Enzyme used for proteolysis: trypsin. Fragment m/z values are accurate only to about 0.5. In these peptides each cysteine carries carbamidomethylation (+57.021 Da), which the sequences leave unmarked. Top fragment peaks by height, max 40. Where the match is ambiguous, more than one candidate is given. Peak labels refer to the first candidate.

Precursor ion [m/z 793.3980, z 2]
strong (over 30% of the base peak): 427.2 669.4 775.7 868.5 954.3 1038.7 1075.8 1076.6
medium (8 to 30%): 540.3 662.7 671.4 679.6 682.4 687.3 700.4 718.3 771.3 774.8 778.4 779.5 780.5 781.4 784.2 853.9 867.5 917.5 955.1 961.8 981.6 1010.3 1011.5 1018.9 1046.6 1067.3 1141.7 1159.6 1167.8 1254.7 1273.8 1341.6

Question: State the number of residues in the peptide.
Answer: The peptide is 14 residues long.

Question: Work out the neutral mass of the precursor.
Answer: M = (m/z − 1.00728) × 2 = 1584.781 Da.

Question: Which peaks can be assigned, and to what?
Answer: 427.2 = y3 | 540.3 = y4 | 669.4 = y5 | 868.5 = y7 | 981.6 = y8 | 1038.7 = y9 | 1167.8 = y10 | 1254.7 = y11 | 1341.6 = y12 | 671.4 = y12++ | 718.3 = b7 | 917.5 = b9 | 1046.6 = b10 | 1159.6 = b11 | 779.5 = y6-H2O | 700.4 = b7-H2O | 771.3 = b8-H2O | 1141.7 = b11-H2O

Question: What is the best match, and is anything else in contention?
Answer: MLSSEGLAQELNQR[Label:13C(6)15N(4)]
Conf.: 99%

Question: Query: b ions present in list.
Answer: b7, b9, b10 and b11.

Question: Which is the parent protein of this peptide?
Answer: Ribosomal RNA large subunit methyltransferase H (rlmH, A6QD63), residues 82 to 95.

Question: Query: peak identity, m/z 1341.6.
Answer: You are looking at y12 at m/z 1341.6, which corresponds to the last 12 residues (SSEGLAQELNQR), charge 1+.